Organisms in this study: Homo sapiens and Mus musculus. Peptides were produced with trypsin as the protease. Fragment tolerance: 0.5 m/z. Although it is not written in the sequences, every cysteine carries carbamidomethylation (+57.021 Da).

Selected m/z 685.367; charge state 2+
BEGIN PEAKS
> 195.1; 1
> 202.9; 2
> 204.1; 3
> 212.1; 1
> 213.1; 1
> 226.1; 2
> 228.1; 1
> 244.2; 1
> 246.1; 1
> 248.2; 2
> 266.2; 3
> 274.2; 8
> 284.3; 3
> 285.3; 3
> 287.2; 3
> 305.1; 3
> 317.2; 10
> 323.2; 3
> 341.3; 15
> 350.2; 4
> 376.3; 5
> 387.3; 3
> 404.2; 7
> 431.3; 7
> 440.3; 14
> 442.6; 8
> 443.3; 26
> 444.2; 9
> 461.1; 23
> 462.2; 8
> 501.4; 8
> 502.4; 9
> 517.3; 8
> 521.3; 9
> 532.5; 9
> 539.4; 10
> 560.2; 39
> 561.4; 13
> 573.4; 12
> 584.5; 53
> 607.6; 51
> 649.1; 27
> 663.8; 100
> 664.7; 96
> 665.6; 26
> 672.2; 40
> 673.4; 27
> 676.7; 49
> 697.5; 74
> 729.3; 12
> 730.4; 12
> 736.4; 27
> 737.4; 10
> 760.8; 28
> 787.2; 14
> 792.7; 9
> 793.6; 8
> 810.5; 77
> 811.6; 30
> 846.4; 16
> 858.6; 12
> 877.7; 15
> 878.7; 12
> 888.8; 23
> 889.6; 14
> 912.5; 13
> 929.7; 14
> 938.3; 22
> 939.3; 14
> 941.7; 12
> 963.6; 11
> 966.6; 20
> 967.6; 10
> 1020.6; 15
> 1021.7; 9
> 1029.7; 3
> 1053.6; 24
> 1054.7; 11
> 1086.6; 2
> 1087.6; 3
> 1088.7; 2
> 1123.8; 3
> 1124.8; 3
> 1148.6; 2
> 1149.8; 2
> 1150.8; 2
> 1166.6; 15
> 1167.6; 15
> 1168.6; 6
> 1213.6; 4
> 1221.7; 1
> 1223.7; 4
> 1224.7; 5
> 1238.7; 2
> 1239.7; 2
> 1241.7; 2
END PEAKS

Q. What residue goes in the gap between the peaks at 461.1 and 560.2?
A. Here the gap is 99.1, a match for valine (V) with its residue mass of 99.1.

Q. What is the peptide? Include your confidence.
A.
1) [Carbamyl]-LCSGVLGTVVHGK (fairly high)

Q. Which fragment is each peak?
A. 204.1 [y2] | 317.2 [b2] | 323.2 [y3-H2O] | 341.3 [y3] | 376.3 [a3] | 404.2 [b3] | 440.3 [y4] | 443.3 [b4-H2O] | 444.2 [b4-H2O iso1] | 461.1 [b4] | 462.2 [b4 iso1] | 521.3 [y5-H2O] | 539.4 [y5] | 560.2 [b5] | 561.4 [b5 iso1] | 607.6 [y12++] | 676.7 [prec-H2O++] | 697.5 [y7] | 730.4 [b7] | 810.5 [y8] | 811.6 [y8 iso1] | 912.5 [b9-H2O] | 966.6 [y10] | 967.6 [y10 iso1] | 1053.6 [y11] | 1054.7 [y11 iso1] | 1148.6 [b11-H2O] | 1166.6 [b11] | 1213.6 [y12] | 1223.7 [b12]

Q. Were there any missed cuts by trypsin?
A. None present.

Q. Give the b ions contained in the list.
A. b2, b3, b4, b5, b7, b11 and b12.

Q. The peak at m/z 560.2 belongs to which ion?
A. The annotation at m/z 560.2 is b5, which stands for the first 5 residues (LCSGV), charge 1+.

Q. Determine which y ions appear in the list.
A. y2, y3, y4, y5, y7, y8, y10, y11 and y12.